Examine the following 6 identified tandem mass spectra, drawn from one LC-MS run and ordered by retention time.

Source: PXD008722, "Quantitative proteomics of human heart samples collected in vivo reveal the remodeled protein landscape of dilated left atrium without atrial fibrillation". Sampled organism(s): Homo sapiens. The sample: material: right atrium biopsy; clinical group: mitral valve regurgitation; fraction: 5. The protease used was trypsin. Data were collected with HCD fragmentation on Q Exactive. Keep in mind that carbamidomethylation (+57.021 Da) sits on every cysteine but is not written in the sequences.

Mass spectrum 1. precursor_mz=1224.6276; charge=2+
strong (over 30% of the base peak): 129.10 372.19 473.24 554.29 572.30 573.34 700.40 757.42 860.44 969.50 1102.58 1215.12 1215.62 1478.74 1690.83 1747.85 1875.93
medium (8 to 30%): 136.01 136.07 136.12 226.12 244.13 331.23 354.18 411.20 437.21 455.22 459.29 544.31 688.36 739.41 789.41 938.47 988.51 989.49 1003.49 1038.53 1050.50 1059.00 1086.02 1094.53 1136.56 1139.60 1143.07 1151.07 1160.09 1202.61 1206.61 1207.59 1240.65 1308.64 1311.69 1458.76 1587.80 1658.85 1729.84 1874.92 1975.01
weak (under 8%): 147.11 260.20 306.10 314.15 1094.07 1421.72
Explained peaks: 147.11 is y1, 260.20 is y2, 331.23 is y3, 459.29 is y4, 573.34 is y5, 688.36 is y6, 789.41 is y7, 860.44 is y8, 989.49 is y9, 1136.56 is y10, 1207.59 is y11, 1308.64 is y12, 1421.72 is y13, 1478.74 is y14, 1690.83 is y16, 1747.85 is y17, 1875.93 is y18, 938.47 is y18++, 1975.01 is y19, 1038.53 is y20++, 1102.58 is y21++, 1160.09 is y22++, 372.19 is b4, 473.24 is b5, 572.30 is b6, 700.40 is b7, 757.42 is b8, 969.50 is b10, 1139.60 is b12, 1240.65 is b13, 1311.69 is b14, 1458.76 is b15, 1587.80 is b16, 1874.92 is b19, 1059.00 is b21++, 1094.53 is b22++, 1151.07 is b23++, 129.10 is y1-H2O, 1729.84 is y17-H2O, 1094.07 is y21-NH3++, 354.18 is b4-H2O, 455.22 is b5-H2O, 554.29 is b6-H2O, 739.41 is b8-H2O, 1050.50 is b21-NH3++, 1086.02 is b22-NH3++, 544.31 is a6, 1215.12 is p-H2O++, 1215.62 is p-NH3++, 244.13 is internal-DK, 314.15 is internal-NQA
Peptide call: GADKTVKGPDGLTAFEATDNQAIK with an M+1 precursor (99%)

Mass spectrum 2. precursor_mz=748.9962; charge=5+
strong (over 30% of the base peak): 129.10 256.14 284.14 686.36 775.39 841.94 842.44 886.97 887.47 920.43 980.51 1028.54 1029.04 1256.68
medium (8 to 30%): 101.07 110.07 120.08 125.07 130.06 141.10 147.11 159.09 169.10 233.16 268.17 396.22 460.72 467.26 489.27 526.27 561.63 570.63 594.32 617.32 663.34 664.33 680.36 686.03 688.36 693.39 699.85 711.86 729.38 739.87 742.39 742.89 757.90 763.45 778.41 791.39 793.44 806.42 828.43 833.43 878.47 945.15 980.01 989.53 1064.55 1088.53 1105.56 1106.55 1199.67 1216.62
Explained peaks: 147.11 is y1, 489.27 is y4, 617.32 is y5, 688.36 is y6, 775.39 is y7, 989.53 is y9, 1199.67 is y11, 1256.68 is y12, 886.97 is y17++, 980.01 is y18++, 1028.54 is y19++, 686.03 is y19+++, 526.27 is b4, 663.34 is b5, 791.39 is b6, 920.43 is b7, 460.72 is b7++, 1088.53 is b9, 1216.62 is b10, 742.39 is b13++, 806.42 is b14++, 841.94 is b15++, 561.63 is b15+++, 129.10 is y1-H2O, 878.47 is y17-NH3++, 833.43 is b15-NH3++, 233.16 is a2, 141.10 is internal-PA-CO, 169.10 is internal-PA, 256.14 is internal-PW-CO, 268.17 is internal-PAV, 284.14 is internal-PW, 396.22 is internal-PAVQ, 467.26 is internal-PAVQA, 101.07 is immonium Q, 110.07 is immonium H, 120.08 is immonium F, 159.09 is immonium W, 686.36 is y19+++ iso1, 742.89 is b13++ iso1, 842.44 is b15++ iso1, 887.47 is y17++ iso1, 980.51 is y18++ iso1, 1029.04 is y19++ iso1
Peptide call: LFHQHQEPAKPAVQAPWSTAEKGPLTISAQENVK with an M+3 precursor (99%)

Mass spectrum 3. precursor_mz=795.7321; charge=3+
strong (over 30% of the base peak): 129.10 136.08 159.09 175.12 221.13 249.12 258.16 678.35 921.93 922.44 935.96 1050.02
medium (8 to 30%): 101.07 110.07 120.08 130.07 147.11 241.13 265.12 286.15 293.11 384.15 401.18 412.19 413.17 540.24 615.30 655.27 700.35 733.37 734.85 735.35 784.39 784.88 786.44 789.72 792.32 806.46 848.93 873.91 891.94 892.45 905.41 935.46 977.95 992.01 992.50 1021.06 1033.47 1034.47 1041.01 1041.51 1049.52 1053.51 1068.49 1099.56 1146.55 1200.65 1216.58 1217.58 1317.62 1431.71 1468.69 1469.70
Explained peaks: 175.12 is y1, 540.24 is y4, 655.27 is y5, 792.32 is y6, 905.41 is y7, 1033.47 is y8, 1146.55 is y9, 1468.69 is y12, 734.85 is y12++, 784.39 is y13++, 891.94 is y15++, 935.46 is y16++, 992.01 is y17++, 1049.52 is y18++, 286.15 is b2, 401.18 is b3, 1041.01 is y18-NH3++, 258.16 is a2, 101.07 is immonium Q, 110.07 is immonium H, 136.08 is immonium Y, 159.09 is immonium W, 735.35 is y12++ iso1, 784.88 is y13++ iso1, 892.45 is y15++ iso1, 935.96 is y16++ iso1, 1034.47 is y8 iso1, 1041.51 is y18-NH3++ iso1, 1050.02 is y18++ iso1, 1469.70 is y12 iso1
Peptide call: WVDLSSKVGQHLQLHDSYDR with an M+2 precursor (99%)

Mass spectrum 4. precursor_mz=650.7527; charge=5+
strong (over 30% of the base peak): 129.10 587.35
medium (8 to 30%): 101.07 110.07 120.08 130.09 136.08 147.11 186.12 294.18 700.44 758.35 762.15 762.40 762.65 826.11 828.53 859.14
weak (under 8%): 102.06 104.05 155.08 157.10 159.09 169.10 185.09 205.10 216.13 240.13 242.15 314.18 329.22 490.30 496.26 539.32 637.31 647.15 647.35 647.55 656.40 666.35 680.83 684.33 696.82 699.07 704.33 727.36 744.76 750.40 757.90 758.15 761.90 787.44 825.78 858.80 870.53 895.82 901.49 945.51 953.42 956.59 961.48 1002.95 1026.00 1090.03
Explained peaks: 147.11 is y1, 294.18 is y2, 490.30 is y4, 587.35 is y5, 700.44 is y6, 828.53 is y7, 956.59 is y8, 787.44 is y20+++, 825.78 is y21+++, 858.80 is y22+++, 901.49 is y23+++, 186.12 is b2, 314.18 is b3, 961.48 is b17++, 1026.00 is b18++, 684.33 is b18+++, 1090.03 is b19++, 129.10 is y1-H2O, 130.09 is y1-NH3, 169.10 is b2-NH3, 242.15 is internal-QL, 101.07 is immonium Q, 102.06 is immonium E, 104.05 is immonium M, 110.07 is immonium H, 120.08 is immonium F, 826.11 is y21+++ iso1, 859.14 is y22+++ iso1
Peptide call: GKQTMQVDEHARPQTTLEQLQKLPPVFK with an M+2 precursor (99%)

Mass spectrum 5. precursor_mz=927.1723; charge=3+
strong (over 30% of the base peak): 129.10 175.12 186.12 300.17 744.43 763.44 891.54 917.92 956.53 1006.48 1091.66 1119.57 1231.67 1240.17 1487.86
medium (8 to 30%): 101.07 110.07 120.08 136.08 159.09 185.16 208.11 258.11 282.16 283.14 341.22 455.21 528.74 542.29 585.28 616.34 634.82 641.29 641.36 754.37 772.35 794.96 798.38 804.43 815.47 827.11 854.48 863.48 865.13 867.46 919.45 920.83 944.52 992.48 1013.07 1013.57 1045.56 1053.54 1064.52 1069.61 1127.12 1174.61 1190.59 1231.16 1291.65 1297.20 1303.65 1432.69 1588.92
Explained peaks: 175.12 is y1, 763.44 is y6, 891.54 is y7, 1091.66 is y9, 1487.86 is y13, 744.43 is y13++, 1588.92 is y14, 794.96 is y14++, 863.48 is y15++, 956.53 is y16++, 1013.07 is y17++, 1069.61 is y18++, 1127.12 is y19++, 1240.17 is y21++, 827.11 is y21+++, 1297.20 is y22++, 865.13 is y22+++, 186.12 is b2, 300.17 is b3, 641.29 is b6, 754.37 is b7, 867.46 is b8, 1053.54 is b9, 1190.59 is b10, 1291.65 is b11, 854.48 is y15-H2O++, 1231.16 is y21-H2O++, 1231.67 is y21-NH3++, 282.16 is b3-H2O, 283.14 is b3-NH3, 920.83 is p-H2O+++, 455.21 is internal-PEDL, 110.07 is immonium H, 136.08 is immonium Y, 159.09 is immonium W, 1013.57 is y17++ iso1
Peptide call: GKNPEDLIWHTPEGISIKPLYSKR with an M+1 precursor (99%)

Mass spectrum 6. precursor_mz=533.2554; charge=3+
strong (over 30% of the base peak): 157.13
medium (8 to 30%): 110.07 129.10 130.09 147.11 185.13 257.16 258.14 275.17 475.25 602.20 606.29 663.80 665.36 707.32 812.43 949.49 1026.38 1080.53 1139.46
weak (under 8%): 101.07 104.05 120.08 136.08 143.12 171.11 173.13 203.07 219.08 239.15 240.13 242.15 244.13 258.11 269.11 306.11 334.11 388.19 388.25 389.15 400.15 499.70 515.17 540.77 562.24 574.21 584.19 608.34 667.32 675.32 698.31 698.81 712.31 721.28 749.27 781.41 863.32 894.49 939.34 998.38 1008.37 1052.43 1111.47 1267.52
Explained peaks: 147.11 is y1, 275.17 is y2, 388.25 is y3, 608.34 is y5, 665.36 is y6, 812.43 is y7, 949.49 is y8, 475.25 is y8++, 1080.53 is y9, 540.77 is y9++, 606.29 is y10++, 663.80 is y11++, 707.32 is y12++, 185.13 is b2, 129.10 is y1-H2O, 130.09 is y1-NH3, 257.16 is y2-H2O, 258.14 is y2-NH3, 698.31 is y12-H2O++, 698.81 is y12-NH3++, 157.13 is a2, 203.07 is internal-SN[+0.9840], 242.15 is internal-IQ, 269.11 is internal-MH, 334.11 is internal-SN[+0.9840]M, 400.15 is internal-MMH, 515.17 is internal-N[+0.9840]MMH, 101.07 is immonium Q, 104.05 is immonium M, 110.07 is immonium H, 120.08 is immonium F, 136.08 is immonium Y
Peptide call: ALSN[+0.9840]MMHFGGYIQK (99%)